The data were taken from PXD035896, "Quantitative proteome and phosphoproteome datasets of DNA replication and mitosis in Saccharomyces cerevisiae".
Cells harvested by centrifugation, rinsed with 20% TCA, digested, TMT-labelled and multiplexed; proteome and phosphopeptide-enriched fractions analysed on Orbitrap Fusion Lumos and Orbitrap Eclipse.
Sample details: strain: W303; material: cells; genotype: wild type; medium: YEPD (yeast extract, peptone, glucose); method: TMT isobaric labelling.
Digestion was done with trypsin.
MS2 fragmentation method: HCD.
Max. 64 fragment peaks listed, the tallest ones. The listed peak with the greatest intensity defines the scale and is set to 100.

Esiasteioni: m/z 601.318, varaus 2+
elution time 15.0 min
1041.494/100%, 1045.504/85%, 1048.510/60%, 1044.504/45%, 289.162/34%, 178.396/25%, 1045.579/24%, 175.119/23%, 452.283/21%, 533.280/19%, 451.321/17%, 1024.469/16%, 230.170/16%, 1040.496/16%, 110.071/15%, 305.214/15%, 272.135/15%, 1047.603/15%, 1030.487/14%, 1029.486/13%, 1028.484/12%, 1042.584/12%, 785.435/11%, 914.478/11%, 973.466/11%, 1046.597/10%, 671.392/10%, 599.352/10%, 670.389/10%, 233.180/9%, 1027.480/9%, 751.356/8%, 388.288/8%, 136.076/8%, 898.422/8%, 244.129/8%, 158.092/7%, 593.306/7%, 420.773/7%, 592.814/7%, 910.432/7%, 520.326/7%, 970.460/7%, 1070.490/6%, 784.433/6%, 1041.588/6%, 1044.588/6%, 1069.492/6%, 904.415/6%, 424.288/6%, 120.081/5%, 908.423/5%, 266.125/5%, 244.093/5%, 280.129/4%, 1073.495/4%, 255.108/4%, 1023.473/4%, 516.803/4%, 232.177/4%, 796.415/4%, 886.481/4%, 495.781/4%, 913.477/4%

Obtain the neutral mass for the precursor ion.
1200.621 Da [(m/z − 1.00728) × 2].

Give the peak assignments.
y1 +R = 175.119, y2 +N = 289.162, b1 +(tmtpro)-F = 452.283, b2 +F = 599.352, b3 +A = 670.389, b4 +N = 784.433, b5 +E = 913.477, y1-NH3 = 158.092, y2-NH3 = 272.135, a1 = 424.288, imm. F = 120.081, whole tag = 305.214

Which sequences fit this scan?
(tmtpro)-FFANENR (confident)

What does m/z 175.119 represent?
m/z 175.119 is labelled y1, which refers to the last residue (R), charge 1+.

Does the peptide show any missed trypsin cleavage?
The peptide contains none.

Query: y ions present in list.
y1 and y2.

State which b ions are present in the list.
b1, b2, b3, b4 and b5.